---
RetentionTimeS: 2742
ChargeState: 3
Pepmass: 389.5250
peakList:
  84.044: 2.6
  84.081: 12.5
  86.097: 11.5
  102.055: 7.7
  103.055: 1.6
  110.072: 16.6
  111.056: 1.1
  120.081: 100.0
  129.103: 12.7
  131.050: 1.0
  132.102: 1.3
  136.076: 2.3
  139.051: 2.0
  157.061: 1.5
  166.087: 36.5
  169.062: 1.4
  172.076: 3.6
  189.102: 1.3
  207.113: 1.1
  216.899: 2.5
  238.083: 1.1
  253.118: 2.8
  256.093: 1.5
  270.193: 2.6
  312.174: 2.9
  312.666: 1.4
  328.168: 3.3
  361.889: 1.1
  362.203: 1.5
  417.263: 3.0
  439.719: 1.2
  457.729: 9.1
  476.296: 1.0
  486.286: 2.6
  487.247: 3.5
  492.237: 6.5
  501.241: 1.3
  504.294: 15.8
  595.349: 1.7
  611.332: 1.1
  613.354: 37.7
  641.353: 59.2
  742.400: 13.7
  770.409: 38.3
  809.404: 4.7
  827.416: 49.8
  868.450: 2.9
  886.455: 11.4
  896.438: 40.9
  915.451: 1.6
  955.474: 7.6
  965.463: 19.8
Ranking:
* RLFSHEGSSF (prob. 99%)
Modified residues: none | Formula: C52H75N15O16 | Calculated monoisotopic mass: 1165.5516 Da | Precursor mass error: +1.3 ppm | Bond coverage: 7 of 9 | Organism: Homo sapiens
Fragment ions:
120.081 → immonium F
641.353 → b5
827.416 → b7
896.438 → b8-18
613.354 → a5
166.087 → y1
110.072 → immonium H
504.294 → b4
86.097 → immonium L/I
457.729 → b8^2+
102.055 → immonium E
492.237 → b9-18^2+
809.404 → b7-18
417.263 → b3
312.174 → b5-18^2+
253.118 → y2
270.193 → b2
84.044 → immonium E-18
486.286 → b4-18
312.666 → b5-17^2+
501.241 → b9^2+
476.296 → a4

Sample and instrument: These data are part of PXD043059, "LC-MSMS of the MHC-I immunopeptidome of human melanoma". Sample from Homo sapiens. Experimental condition: extract: MHC class I immunoprecipitated peptides. The peptides were measured without protease digestion. The measurements were made on orbitrap.